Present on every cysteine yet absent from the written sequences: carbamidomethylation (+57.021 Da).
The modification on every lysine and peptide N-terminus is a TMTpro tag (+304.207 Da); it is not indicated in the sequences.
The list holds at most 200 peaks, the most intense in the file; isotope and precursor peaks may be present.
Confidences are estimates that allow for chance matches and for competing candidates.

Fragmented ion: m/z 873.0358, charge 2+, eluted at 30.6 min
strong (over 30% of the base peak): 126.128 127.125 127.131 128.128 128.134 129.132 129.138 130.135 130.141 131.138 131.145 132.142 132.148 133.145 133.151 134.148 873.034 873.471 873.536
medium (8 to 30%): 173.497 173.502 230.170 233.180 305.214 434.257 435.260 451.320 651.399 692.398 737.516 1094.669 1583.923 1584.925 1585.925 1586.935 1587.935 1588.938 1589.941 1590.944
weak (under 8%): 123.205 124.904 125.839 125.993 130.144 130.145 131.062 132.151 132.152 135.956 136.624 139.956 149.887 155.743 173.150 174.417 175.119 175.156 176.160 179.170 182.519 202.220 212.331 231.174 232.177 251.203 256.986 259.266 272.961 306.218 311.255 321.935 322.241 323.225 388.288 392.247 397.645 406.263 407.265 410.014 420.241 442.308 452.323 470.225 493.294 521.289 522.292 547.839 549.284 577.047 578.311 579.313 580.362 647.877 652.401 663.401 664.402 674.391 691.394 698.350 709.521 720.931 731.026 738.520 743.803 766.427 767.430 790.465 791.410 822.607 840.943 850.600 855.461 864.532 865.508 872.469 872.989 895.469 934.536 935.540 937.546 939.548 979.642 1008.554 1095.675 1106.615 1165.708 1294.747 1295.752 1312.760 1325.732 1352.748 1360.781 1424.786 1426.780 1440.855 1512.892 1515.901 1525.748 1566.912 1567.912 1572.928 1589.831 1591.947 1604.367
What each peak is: 451.320: y1 +K, 580.362: y2 +E, 651.399: y3 +A, 766.427: y4 +D, 895.469: y5 +E, 1008.554: y6 +L, 737.516: b1 +K, 850.600: b2 +L, 979.642: b3 +E, 1094.669: b4 +D, 547.839: b4 2+, 1165.708: b5 +A, 1294.747: b6 +E, 647.877: b6 2+, 709.521: a1, 822.607: a2, 873.034: precursor 2+, 305.214: whole tag, 126.128: tag reporter, 127.125: tag reporter, 127.131: tag reporter, 128.128: tag reporter, 128.134: tag reporter, 129.132: tag reporter, 129.138: tag reporter, 130.135: tag reporter, 130.141: tag reporter, 130.144: tag reporter, 130.145: tag reporter, 131.138: tag reporter, 131.145: tag reporter, 132.142: tag reporter, 132.148: tag reporter, 132.151: tag reporter, 132.152: tag reporter, 133.145: tag reporter, 133.151: tag reporter, 134.148: tag reporter, 306.218: whole tag 13C, 452.323: y1 13C, 652.401: y3 13C, 738.520: b1 13C, 767.430: y4 13C, 873.536: precursor 2+ 13C, 1095.675: b4 13C, 1295.752: b6 13C
Peptide call: KLEDAEK
Reliability: very high, 98%
PTMs: only the fixed ones
Elemental formula: C59[13C]21H136N12[15N]6O23
Monoisotopic mass: 1744.0552 Da
Error: +1.0 ppm
Explained intensity: 71%
Bonds covered: 6 of 6
Protein's organism: Rattus norvegicus
Order taken from the database: none

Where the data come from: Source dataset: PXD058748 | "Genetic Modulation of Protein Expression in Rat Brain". The sample derives from Rattus norvegicus. Peptides were produced with trypsin as the protease. Spectra from Orbitrap Fusion, fragmentation method HCD.